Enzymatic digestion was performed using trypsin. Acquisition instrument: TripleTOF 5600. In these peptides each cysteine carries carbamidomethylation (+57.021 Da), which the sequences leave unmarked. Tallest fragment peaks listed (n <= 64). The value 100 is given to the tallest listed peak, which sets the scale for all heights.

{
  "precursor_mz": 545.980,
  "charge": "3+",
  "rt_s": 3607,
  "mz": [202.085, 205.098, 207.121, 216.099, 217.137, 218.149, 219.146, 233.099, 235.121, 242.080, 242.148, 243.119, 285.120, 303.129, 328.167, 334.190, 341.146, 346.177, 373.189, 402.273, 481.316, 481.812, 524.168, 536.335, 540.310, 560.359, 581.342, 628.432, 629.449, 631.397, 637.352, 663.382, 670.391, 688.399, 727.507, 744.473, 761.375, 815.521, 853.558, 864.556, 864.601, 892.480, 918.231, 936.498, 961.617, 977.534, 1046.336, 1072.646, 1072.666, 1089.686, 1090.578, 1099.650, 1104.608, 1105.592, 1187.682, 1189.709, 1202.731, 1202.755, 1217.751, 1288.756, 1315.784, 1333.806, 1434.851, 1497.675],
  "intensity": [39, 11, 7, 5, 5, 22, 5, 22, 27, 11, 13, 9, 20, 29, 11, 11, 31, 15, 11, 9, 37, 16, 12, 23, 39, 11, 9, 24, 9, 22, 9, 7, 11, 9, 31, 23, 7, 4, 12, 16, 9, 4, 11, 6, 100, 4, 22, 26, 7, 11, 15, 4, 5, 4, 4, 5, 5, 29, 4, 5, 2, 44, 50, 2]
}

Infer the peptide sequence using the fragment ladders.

The precursor at m/z 545.980 with charge 3+ has a neutral mass of 1634.918 Da.

y ladder as read from the C-terminus, with water plus a proton (19.018) as the base:
y2 218.149: +199.131 = a gap, perhaps A + K
y4 402.273: +184.124 = a gap, perhaps A + L/I
y6 628.432: +226.159 = maybe L/I + L/I
y7 727.507: +99.075 = V
y8 864.556: +137.049 = H
y9 961.617: +97.061 = P
y10 1089.686: +128.069 = Q
y11 1202.755: +113.069 = L/I
y12 1333.806: +131.051 = M
y13 1434.851: +101.045 = T
How far from the last y ion to MH+? 201.07 = a gap, perhaps N + S

b-ion series, N-terminus onward, starting at 1.007 (a proton):
b2 202.085: +201.078 = a gap, perhaps N + S
b3 303.129: +101.044 = T

These singly charged ions give only part of the sequence: {201.078}TMLQPHV{226.159}{184.124}{199.131}. Each L may be isoleucine.

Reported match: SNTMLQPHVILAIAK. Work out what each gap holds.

The gap of 201.078 is SN, calculated 201.075.
The gap of 226.159 is IL, calculated 226.168.
The gap of 184.124 is AI, calculated 184.121.
The gap of 199.131 is AK, calculated 199.132.
The whole peptide comes to 1634.918 Da, against 1634.918 measured.

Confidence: near certain, 99%
What each peak is: y2 = 218.149; y4 = 402.273; y6 = 628.432; y7 = 727.507; y8 = 864.556; y9 = 961.617; y9^2 = 481.316; y10 = 1089.686; y11 = 1202.755; y12 = 1333.806; y13 = 1434.851; b2 = 202.085; b3 = 303.129; y10-NH3 = 1072.646; b3-H2O = 285.120; precursor-NH3^3 = 540.310; int. NT = 216.099; int. PH = 235.121; int. LQ = 242.148; int. TML-H2O = 328.167; int. PHV = 334.190; int. TML = 346.177; int. MLQ = 373.189; int. PHVIL = 560.359; int. PHVILA = 631.397